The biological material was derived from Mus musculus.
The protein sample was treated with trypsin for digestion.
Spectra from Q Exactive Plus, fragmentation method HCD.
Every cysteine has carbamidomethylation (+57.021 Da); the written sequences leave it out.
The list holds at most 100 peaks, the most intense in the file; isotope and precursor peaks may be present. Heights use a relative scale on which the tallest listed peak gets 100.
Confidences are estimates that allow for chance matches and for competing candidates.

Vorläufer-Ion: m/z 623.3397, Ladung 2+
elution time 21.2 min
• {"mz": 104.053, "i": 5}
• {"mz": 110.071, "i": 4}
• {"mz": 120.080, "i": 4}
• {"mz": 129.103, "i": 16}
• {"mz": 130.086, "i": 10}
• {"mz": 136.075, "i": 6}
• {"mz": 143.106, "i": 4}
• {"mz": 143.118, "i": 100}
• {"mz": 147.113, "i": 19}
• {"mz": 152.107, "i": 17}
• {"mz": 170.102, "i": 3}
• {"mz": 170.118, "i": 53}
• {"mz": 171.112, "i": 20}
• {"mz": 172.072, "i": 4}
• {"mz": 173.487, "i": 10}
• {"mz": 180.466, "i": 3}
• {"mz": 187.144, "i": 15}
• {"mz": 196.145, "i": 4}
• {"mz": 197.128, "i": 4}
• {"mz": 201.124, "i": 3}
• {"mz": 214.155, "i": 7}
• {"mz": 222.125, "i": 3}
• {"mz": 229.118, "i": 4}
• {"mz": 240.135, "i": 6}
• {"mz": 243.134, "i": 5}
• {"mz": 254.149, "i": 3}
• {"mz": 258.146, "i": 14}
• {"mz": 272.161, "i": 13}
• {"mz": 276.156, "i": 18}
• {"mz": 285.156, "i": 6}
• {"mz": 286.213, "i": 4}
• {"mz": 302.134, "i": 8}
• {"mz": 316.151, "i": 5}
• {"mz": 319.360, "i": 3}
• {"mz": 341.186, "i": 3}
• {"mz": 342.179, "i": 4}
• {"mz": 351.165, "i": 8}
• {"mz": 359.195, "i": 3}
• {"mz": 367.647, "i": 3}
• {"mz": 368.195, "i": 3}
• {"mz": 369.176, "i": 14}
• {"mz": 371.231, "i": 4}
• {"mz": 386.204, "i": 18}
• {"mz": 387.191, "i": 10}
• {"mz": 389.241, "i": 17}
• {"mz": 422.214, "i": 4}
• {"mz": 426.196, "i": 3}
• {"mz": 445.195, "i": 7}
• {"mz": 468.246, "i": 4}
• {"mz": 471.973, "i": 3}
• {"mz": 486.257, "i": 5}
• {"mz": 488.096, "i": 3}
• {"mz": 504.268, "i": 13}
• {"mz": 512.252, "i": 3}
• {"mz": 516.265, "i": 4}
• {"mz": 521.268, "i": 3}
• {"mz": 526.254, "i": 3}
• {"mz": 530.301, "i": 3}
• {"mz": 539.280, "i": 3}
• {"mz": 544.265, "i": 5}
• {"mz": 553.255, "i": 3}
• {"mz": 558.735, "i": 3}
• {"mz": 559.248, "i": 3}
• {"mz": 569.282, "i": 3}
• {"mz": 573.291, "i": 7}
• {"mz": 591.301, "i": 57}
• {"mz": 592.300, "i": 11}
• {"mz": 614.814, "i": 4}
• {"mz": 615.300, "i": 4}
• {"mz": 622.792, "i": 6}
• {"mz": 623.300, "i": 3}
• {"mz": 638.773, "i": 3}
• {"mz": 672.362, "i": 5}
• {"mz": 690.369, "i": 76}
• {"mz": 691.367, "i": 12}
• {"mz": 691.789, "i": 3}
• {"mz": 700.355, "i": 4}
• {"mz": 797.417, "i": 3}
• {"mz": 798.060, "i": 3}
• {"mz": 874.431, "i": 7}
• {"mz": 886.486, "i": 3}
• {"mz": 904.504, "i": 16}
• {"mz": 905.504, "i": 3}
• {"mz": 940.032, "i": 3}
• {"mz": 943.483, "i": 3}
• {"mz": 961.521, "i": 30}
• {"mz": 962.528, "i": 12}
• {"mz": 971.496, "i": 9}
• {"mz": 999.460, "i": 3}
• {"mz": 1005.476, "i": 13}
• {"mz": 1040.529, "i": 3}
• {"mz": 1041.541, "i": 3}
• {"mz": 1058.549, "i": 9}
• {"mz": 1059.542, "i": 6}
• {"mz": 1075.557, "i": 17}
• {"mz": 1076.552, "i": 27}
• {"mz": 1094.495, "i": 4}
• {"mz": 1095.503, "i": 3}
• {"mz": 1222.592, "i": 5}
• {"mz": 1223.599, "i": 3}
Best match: GLNGK[hydroxyisobutyryl]VSDLEK [strong]
Elemental formula: C53H92N14O20
Calculated monoisotopic mass: 1244.6612 Da
Precursor mass error: +2.9 ppm
Protein: Spectrin alpha chain, non-erythrocytic 1 (Sptan1, P16546)
Location: 1953-1963
Species: Mus musculus
Precursor neutral mass: 1244.665 Da
Residues the ladder does not order: G1-L2
Matched peaks: 129.10 y1-H2O, 130.09 y1-NH3, 143.12 a2, 147.11 y1, 171.11 b2, 172.07 int NG, 201.12 int DL-CO, 229.12 int DL, 243.13 int LE, 258.15 y2-H2O, 272.16 int GK[hydroxyisobutyryl], 276.16 y2, 285.16 b3, 302.13 int VSD, 316.15 int SDL, 342.18 b4, 371.23 y3-H2O, 386.20 int NGK[hydroxyisobutyryl], 389.24 y3, 445.20 int SDLE, 486.26 y4-H2O, 504.27 y4, 516.27 int K[hydroxyisobutyryl]VSD, 539.28 b5-NH3, 573.29 y5-H2O, 591.30 y5, 592.30 y5 isotope, 672.36 y6-H2O, 690.37 y6, 691.37 y6 isotope, 886.49 y7-H2O, 904.50 y7, 905.50 y7 isotope, 961.52 y8, 962.53 y8 isotope, 1058.55 y9-NH3, 1075.56 y9